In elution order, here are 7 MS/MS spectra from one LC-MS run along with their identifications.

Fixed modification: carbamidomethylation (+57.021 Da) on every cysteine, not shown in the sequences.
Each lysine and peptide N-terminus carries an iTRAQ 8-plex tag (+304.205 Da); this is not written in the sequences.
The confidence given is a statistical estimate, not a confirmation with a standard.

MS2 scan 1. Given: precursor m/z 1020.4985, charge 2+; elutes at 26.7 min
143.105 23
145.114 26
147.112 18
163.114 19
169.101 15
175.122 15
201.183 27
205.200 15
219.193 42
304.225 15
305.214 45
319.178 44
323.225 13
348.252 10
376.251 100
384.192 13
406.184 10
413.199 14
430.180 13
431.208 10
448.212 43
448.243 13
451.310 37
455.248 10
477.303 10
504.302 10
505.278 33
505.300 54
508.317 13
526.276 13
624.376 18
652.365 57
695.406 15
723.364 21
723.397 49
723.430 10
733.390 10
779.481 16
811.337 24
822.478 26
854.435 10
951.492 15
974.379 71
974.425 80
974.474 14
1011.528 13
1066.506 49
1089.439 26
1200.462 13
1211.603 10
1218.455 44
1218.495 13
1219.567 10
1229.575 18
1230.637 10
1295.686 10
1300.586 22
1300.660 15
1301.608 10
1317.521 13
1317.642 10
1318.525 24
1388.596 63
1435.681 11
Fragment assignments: 175.122 is y1+, 319.178 is y3+, 448.212 is y4+, 406.184 is y7++, 974.425 is y8+, 1089.439 is y9+, 1218.495 is y10+, 1388.596 is y12+, 376.251 is b1+, 505.300 is b2+, 652.365 is b3+, 723.397 is b4+, 822.478 is b5+, 951.492 is b6+, 1229.575 is b8+, 1300.660 is b9+, 1200.462 is y10-H2O+, 1211.603 is b8-H2O+, 348.252 is a1+, 477.303 is a2+, 624.376 is a3+, 695.406 is a4+, 305.214 is intact tag
Hits:
- AEFAVEDYAYEEGSR - near certain, 99%
Calculated mass: 2038.9427 Da
Explained intensity: 48%
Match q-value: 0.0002
Measured neutral mass: 2038.982 Da

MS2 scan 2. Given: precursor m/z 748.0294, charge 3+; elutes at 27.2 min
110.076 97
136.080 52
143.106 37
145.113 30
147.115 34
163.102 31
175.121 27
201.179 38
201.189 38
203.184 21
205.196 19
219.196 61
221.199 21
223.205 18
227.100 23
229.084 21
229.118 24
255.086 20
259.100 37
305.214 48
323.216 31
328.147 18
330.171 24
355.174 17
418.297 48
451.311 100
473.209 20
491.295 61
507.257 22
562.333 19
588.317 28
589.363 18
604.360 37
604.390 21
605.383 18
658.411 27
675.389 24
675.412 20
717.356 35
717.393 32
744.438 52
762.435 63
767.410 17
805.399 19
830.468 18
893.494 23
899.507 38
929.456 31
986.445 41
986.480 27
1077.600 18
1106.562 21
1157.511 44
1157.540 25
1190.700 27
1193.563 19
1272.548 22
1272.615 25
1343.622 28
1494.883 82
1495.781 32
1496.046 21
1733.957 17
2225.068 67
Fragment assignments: 175.121 is y1+, 588.317 is y4+, 717.356 is y5+, 929.456 is y7+, 986.480 is y8+, 1157.540 is y10+, 1272.548 is y11+, 1343.622 is y12+, 491.295 is b1+, 675.412 is b3+, 762.435 is b4+, 899.507 is b5+, 744.438 is b4-H2O+, 305.214 is intact tag
Hits:
- WIASHADGNGPDEWLNR - near certain, 99%
Calculated mass: 2241.0870 Da
Explained intensity: 24%
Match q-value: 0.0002
Measured neutral mass: 2241.066 Da

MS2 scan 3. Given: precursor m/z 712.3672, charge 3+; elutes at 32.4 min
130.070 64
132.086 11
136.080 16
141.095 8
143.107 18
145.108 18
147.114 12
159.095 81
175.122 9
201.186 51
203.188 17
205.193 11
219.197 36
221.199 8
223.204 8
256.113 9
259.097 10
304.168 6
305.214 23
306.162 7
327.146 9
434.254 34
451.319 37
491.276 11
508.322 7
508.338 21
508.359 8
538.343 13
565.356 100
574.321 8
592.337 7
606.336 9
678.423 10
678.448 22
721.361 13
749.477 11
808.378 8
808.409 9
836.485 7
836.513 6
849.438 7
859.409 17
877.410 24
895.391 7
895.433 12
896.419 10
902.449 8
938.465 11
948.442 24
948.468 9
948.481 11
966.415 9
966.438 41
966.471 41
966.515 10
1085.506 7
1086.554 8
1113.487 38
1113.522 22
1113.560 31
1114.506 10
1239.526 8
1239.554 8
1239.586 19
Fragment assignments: 451.319 is y1+, 508.338 is y2+, 565.356 is y3+, 678.448 is y4+, 749.477 is y5+, 836.513 is y6+, 434.254 is b1+, 491.276 is b2+, 721.361 is b4+, 808.409 is b5+, 895.433 is b6+, 966.471 is b7+, 1113.522 is b8+, 574.321 is b3-H2O+, 877.410 is b6-H2O+, 948.468 is b7-H2O+, 938.465 is a7+, 305.214 is intact tag
Hits:
- EGTESSAFWSALGGK - near certain, 99%
Calculated mass: 2134.1156 Da
Explained intensity: 35%
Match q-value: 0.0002
Measured neutral mass: 2134.080 Da

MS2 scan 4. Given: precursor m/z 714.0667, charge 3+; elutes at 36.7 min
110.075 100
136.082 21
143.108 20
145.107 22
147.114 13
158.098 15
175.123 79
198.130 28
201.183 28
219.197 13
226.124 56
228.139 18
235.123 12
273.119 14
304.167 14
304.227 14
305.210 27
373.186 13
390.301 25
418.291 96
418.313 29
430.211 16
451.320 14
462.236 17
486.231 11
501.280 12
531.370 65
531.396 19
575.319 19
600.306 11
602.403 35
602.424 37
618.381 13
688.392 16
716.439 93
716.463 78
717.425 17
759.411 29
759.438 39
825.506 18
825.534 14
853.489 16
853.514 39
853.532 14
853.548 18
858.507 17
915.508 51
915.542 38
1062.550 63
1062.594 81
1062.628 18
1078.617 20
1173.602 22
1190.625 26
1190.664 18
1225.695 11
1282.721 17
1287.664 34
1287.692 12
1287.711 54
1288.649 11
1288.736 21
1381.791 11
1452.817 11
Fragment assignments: 462.236 is y4+, 575.319 is y5+, 688.392 is y6+, 759.438 is y7+, 858.507 is y8+, 915.542 is y9+, 1062.594 is y10+, 1190.664 is y11+, 1287.711 is y12+, 418.291 is b1+, 602.424 is b3+, 716.463 is b4+, 853.514 is b5+, 1078.617 is b7+, 1225.695 is b8+, 1282.721 is b9+, 1381.791 is b10+, 1452.817 is b11+, 273.119 is y2-NH3+, 390.301 is a1+, 304.167 is int(FGV), 373.186 is int(PQF), 430.211 is int(PQFG)
Hits:
- LLANHPQFGVALLTADR - near certain, 99%
Calculated mass: 2139.2107 Da
Explained intensity: 38%
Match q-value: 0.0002
Measured neutral mass: 2139.178 Da

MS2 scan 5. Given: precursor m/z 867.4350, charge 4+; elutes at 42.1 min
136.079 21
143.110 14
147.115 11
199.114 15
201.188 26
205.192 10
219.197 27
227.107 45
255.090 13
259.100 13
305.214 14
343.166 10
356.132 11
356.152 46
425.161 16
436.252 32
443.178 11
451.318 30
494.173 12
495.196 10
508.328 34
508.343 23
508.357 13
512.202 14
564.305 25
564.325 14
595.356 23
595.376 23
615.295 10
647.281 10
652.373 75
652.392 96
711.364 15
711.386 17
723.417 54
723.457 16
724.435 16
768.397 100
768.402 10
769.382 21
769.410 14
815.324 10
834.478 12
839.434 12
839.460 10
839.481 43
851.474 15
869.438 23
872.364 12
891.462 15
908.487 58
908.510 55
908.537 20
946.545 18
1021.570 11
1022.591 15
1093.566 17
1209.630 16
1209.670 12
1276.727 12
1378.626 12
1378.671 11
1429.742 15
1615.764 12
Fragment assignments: 451.318 is y1+, 508.343 is y2+, 595.376 is y3+, 652.392 is y4+, 723.417 is y5+, 851.474 is y6+, 908.510 is y7+, 1209.670 is y10+, 1429.742 is y12+, 1378.671 is y26++, 436.252 is b1+, 564.305 is b2+, 711.386 is b3+, 768.402 is b4+, 1093.566 is b7+, 834.478 is y6-NH3+, 443.178 is int(PEES), 305.214 is intact tag
Hits:
- MQFGVPEESSLGDGLGEGYGMLGQAGSGK - near certain, 99%
Calculated mass: 3465.7006 Da
Explained intensity: 33%
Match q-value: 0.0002
Measured neutral mass: 3465.711 Da

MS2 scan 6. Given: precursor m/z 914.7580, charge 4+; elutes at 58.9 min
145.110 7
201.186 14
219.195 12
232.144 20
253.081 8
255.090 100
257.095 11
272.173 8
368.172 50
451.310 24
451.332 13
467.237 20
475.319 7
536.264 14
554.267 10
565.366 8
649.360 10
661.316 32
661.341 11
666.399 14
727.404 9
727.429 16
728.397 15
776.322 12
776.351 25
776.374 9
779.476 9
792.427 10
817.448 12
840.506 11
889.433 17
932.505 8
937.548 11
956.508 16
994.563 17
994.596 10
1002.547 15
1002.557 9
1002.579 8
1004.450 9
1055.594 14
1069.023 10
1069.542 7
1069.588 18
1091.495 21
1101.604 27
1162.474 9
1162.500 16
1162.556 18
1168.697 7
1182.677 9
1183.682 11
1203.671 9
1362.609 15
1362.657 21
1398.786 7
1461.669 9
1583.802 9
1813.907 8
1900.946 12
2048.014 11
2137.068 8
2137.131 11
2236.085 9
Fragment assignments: 451.310 is y1+, 565.366 is y2+, 666.399 is y3+, 779.476 is y4+, 937.548 is y6+, 994.596 is y7+, 956.508 is b6+, 1069.588 is b7+, 1182.677 is b8+, 1583.802 is b12+, 792.427 is b12++, 2137.068 is b17+, 1069.023 is b17++, 1813.907 is b14-H2O+, 1900.946 is b15-H2O+, 2048.014 is b16-H2O+, 1183.682 is b8+ iso1
Hits:
- QSHGIELIASENFTSFAVIEALGSALTNK - very likely, 90%
Calculated mass: 3654.9718 Da
Explained intensity: 21%
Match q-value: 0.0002
Measured neutral mass: 3655.003 Da
Likely interfering peptide: AVNIDNAVTLTGVISQIFEK, charge 3, m/z 914.20; its peaks: 475.319 is b2+, 727.429 is y3+, 840.506 is y4+, 1002.547 is b7+, 1055.594 is y6+

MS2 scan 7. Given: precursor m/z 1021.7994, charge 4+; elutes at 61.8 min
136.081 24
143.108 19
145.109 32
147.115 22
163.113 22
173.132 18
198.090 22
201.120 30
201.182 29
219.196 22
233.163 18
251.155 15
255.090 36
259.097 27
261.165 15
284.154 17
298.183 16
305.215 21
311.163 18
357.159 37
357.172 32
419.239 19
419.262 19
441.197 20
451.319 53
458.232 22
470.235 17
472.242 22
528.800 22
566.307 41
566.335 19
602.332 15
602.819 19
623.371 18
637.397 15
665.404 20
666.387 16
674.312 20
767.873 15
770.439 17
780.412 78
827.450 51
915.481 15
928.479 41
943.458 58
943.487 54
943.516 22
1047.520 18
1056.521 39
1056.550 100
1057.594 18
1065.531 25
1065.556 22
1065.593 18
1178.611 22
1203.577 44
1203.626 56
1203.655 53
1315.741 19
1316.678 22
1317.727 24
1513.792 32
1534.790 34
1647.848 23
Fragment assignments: 451.319 is y1+, 623.371 is y3+, 770.439 is y4+, 827.450 is y5+, 1065.556 is y7+, 1534.790 is y11+, 419.262 is b1+, 566.335 is b2+, 665.404 is b3+, 780.412 is b4+, 943.487 is b5+, 1056.550 is b6+, 1203.626 is b7+, 1513.792 is b10-H2O+, 637.397 is a3+, 357.159 is int(PMQ), 305.215 is intact tag
Hits:
- NFVDYIFLQSLEVAQSYDLPMQIHTGFGDK - very likely, 90%
Calculated mass: 4083.0913 Da
Explained intensity: 36%
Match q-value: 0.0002
Measured neutral mass: 4083.168 Da

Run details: The analysed material came from Arachis hypogaea. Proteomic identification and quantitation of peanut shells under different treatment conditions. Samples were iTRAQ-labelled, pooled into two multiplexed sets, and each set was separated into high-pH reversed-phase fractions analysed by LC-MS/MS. Experimental condition: run type: fraction series; material: shell; extract: high-pH reversed-phase peptide fraction; itraq channels: mixed treatment conditions. The protein sample was treated with trypsin for digestion. Run on TripleTOF 5600.